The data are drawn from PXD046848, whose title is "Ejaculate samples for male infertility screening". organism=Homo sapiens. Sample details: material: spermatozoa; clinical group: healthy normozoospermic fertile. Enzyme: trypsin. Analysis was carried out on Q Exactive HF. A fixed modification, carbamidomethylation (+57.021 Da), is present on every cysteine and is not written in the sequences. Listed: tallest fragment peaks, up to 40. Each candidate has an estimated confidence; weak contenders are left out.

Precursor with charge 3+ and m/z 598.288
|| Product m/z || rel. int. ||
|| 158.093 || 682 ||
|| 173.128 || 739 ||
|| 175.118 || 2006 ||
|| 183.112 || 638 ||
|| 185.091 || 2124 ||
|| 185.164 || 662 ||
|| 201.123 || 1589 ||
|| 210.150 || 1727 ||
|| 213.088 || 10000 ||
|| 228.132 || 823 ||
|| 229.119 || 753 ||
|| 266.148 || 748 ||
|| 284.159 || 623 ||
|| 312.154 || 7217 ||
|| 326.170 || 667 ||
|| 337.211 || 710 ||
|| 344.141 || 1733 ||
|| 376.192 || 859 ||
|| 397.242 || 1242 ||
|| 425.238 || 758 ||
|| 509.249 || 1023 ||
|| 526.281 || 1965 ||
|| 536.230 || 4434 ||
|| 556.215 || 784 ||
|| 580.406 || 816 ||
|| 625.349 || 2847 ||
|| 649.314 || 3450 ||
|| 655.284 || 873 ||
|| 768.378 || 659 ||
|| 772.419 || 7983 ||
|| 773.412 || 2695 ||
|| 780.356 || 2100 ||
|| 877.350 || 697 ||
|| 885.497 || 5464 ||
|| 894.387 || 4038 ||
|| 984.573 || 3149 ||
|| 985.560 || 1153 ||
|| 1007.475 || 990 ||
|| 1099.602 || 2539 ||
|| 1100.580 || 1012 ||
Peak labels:
  158.093 y1-17
  175.118 y1
  201.123 a2
  229.119 b2
  344.141 b3
  376.192 y3
  536.230 y4
  649.314 y5
  768.378 b7-18
  780.356 y6
  877.350 y7-17
  894.387 y7
  1007.475 y8
Peptide: IDDIETVINMLCNSR - confident
Calculated monoisotopic mass: 1791.8495 Da; Explained intensity: 28%; Bond coverage: 9 of 14; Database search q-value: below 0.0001; Protein match: Sperm equatorial segment protein 1 (SPESP1, Q6UW49); Residues: 293-307; Species: Homo sapiens; Measured neutral mass: 1791.842 Da; Order not shown by the fragments: I1-D2, I4-V7, N13-S14